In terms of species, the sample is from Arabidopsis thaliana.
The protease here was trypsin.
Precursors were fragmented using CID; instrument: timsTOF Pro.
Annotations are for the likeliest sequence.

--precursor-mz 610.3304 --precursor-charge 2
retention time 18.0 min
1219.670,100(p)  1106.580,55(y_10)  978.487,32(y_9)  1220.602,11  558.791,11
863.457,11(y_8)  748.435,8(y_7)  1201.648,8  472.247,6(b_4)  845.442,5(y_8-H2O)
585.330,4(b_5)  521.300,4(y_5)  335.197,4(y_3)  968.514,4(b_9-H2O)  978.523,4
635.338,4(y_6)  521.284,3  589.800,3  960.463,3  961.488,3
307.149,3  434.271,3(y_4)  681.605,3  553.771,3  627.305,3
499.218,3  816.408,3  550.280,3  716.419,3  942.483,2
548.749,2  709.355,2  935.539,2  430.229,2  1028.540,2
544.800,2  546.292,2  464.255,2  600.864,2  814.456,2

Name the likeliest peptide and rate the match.
IKDDLNSVTSK
Conf.: 0.99

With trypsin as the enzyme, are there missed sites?
1, on the C-terminal side of K2.